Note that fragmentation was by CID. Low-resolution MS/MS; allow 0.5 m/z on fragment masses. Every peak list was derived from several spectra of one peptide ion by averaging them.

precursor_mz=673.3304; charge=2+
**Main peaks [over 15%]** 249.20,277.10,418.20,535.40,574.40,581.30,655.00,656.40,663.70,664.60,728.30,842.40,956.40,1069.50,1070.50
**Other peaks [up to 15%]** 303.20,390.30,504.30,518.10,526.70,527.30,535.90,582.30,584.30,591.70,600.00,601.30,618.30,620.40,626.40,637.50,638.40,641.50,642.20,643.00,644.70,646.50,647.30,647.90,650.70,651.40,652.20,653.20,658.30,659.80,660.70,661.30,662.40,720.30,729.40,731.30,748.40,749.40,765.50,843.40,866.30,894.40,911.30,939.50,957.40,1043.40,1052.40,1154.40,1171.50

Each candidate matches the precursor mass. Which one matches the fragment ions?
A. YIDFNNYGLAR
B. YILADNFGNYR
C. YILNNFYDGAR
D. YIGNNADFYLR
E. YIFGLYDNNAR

C, namely YILNNFYDGAR. Ion types: b and y; matched: 6 for A, 9 for B, 16 for C, 6 for D and 5 for E.

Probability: 99%
Matched peaks:
| m/z | ion |
|---|---|
| 249.20 | a_2 |
| 277.10 | b_2 |
| 303.20 | y_3 |
| 390.30 | b_3 |
| 418.20 | y_4 |
| 504.30 | b_4 |
| 535.40 | y_9++ |
| 581.30 | y_5 |
| 582.30 | y_5 M+1 |
| 601.30 | b_5-NH3 |
| 618.30 | b_5 |
| 664.60 | prec-H2O++ |
| 728.30 | y_6 |
| 729.40 | y_6 M+1 |
| 748.40 | b_6-NH3 |
| 749.40 | b_6-NH3 M+1 |
| 765.50 | b_6 |
| 842.40 | y_7 |
| 843.40 | y_7 M+1 |
| 956.40 | y_8 |
| 957.40 | y_8 M+1 |
| 1043.40 | b_8 |
| 1052.40 | y_9-NH3 |
| 1069.50 | y_9 |
| 1070.50 | y_9 M+1 |
| 1171.50 | b_10 |